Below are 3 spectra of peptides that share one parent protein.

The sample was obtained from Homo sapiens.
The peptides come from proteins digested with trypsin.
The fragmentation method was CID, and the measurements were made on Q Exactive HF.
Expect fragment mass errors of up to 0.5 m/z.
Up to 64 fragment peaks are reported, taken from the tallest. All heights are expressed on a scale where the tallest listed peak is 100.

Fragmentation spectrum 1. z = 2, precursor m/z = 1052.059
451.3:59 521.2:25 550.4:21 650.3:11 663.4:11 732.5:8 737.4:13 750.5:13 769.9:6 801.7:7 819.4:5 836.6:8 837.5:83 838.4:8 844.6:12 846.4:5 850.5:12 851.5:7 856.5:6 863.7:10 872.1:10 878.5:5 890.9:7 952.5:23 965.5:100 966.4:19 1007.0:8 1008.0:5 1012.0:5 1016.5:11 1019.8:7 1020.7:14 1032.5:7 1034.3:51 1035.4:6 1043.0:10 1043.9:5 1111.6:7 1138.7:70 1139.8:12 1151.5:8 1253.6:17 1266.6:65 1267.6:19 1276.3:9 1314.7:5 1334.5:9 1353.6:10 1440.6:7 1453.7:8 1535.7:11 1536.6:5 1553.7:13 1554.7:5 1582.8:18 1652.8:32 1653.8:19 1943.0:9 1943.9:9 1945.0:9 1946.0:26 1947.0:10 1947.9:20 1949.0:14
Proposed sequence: [+304.2071]-TDESLDWDSSLVK[+304.2071]
Confidence: 0.99
Peak annotations: 965.5 (b6), 837.5 (y5), 1138.7 (y7), 1266.6 (b8), 451.3 (y1), 1652.8 (b12), 521.2 (b2), 952.5 (y6), 550.4 (y2), 966.4 (b6 13C), 1653.8 (b12 13C), 1267.6 (b8 13C), 1582.8 (y11), 1253.6 (y8), 1553.7 (b11), 750.5 (y4), 737.4 (b4), 850.5 (b5), 1139.8 (y7 13C), 1535.7 (b11-H2O), 650.3 (b3), 663.4 (y3), 1043.0 (parent-H2O++), 1353.6 (b9), 1151.5 (b7), 1453.7 (y10), 838.4 (y5 13C), 732.5 (y4-H2O), 1440.6 (b10), 851.5 (b5 13C), 1554.7 (b11 13C), 1536.6 (b11-H2O 13C), 819.4 (y5-H2O)

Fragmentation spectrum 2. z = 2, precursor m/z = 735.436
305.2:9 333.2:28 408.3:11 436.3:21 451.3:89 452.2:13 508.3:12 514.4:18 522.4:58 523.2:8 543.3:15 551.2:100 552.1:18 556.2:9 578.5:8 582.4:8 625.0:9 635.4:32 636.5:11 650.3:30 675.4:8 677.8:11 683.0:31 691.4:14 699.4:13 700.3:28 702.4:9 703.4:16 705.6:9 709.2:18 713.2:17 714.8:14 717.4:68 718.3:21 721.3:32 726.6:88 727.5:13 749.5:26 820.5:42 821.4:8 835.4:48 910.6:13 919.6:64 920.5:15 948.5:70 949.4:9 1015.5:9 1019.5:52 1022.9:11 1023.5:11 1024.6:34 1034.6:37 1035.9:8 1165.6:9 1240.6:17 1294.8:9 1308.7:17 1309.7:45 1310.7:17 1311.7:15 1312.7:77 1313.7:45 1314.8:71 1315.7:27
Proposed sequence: [+304.2071]-MDVANLAK[+304.2071]
Confidence: 0.99
Peak annotations: 551.2 (b2), 451.3 (y1), 726.6 (parent-H2O++), 948.5 (b6), 919.6 (y6), 522.4 (y2), 1019.5 (b7), 835.4 (b5), 820.5 (y5), 1034.6 (y7), 635.4 (y3), 721.3 (b4), 650.3 (b3), 749.5 (y4), 436.3 (b1), 552.1 (b2 13C), 703.4 (b4-H2O), 920.5 (y6 13C), 452.2 (y1 13C), 408.3 (a1), 636.5 (y3 13C), 949.4 (b6 13C), 821.4 (y5 13C)

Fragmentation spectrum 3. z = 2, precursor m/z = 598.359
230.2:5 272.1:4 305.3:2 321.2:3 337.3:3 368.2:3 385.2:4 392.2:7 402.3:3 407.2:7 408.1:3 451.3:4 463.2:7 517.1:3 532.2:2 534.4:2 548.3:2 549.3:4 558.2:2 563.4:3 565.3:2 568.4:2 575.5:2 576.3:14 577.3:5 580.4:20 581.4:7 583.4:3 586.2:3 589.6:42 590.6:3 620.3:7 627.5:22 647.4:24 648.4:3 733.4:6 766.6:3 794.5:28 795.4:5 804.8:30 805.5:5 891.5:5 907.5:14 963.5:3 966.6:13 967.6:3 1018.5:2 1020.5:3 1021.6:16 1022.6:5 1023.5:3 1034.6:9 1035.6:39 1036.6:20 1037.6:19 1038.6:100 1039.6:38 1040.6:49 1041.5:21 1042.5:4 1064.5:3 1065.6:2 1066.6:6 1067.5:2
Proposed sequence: [+304.2071]-SALAFLNR
Confidence: 0.99
Peak annotations: 589.6 (parent-H2O++), 794.5 (b5), 647.4 (b4), 1021.6 (b7), 576.3 (b3), 907.5 (b6), 463.2 (b2), 392.2 (b1), 620.3 (y5), 733.4 (y6), 1022.6 (b7 13C), 795.4 (b5 13C), 577.3 (b3 13C), 272.1 (y2-NH3), 549.3 (y4), 385.2 (y3-NH3), 648.4 (b4 13C), 402.3 (y3)

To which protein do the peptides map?
Rac GTPase-activating protein 1 (RACGAP1, Q9H0H5).

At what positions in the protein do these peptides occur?
SALAFLNR (123-130), TDESLDWDSSLVK (161-173), MDVANLAK (491-498).

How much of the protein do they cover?
Residue count: 29 covered of 632 total (5%).